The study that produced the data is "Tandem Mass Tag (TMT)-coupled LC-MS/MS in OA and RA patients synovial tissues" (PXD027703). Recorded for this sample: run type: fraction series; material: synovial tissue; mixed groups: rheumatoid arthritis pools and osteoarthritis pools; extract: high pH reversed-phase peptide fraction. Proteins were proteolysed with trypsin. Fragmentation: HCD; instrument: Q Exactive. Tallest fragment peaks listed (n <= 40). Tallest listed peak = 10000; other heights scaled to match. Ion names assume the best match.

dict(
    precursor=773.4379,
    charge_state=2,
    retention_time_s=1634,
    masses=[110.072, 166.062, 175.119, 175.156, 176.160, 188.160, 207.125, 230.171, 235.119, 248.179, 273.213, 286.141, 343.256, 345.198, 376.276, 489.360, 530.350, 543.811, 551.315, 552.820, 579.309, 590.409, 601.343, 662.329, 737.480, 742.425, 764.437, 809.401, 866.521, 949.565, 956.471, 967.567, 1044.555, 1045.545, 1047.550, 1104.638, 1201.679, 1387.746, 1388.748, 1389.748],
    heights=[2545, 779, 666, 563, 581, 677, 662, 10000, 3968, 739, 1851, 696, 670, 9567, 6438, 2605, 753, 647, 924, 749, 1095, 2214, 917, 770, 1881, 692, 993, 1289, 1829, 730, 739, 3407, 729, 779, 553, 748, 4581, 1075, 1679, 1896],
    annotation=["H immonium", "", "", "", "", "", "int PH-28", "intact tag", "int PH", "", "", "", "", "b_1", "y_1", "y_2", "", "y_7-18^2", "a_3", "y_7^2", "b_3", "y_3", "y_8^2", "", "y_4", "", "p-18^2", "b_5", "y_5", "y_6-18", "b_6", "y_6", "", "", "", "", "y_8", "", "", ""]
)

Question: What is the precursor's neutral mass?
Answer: M = (m/z − 1.00728) × 2 = 1544.861 Da.

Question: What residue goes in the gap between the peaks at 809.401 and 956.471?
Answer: A residue mass of 147.068, that of phenylalanine (F), matches the observed gap of 147.070.

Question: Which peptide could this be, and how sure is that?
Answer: (tmt)-DPHTEFTLK(tmt), near certain, 99%

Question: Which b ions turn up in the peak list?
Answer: b1, b3, b5 and b6.